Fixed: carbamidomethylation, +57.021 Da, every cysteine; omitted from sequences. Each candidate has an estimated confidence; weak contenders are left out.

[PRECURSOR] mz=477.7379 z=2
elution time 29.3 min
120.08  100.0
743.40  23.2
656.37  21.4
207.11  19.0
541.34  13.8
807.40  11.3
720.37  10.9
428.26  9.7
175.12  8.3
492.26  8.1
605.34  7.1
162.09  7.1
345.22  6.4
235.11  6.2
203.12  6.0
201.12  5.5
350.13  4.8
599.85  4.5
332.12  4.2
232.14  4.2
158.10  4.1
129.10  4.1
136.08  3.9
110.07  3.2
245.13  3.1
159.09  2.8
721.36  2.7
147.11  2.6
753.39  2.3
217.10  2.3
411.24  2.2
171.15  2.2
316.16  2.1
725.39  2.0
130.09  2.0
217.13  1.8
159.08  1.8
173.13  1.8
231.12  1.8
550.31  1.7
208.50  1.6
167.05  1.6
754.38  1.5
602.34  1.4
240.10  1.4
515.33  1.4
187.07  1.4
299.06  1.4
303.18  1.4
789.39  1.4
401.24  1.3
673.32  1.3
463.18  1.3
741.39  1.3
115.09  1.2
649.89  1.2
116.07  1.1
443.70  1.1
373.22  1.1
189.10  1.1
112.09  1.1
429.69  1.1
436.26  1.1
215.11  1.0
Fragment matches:
  175.12 y1
  232.14 y2
  345.22 y3
  492.26 y4
  605.34 y5
  303.18 y5(2+)
  720.37 y6
  807.40 y7
  235.11 b2
  350.13 b3
  215.11 y2-NH3
  428.26 y4-CH4SO
  541.34 y5-CH4SO
  656.37 y6-CH4SO
  743.40 y7-CH4SO
  789.39 y7-H2O
  217.10 b2-H2O
  332.12 b3-H2O
  207.11 a2
  463.18 internal SDIM(+15.99)
  112.09 R-NH3 immonium
  120.08 F immonium
Peptide call: FSDIM(+15.99)LGR
Match probability: 99%
Modified residues: oxidation on M5; Formula: C41H67N11O13S; Calculated mass: 953.4641 Da; Bonds covered: 7 of 7; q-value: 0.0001; Measured neutral mass: 953.461 Da

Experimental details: Peptides were generated by digestion with trypsin. Instrument: Q Exactive (fragmentation by HCD).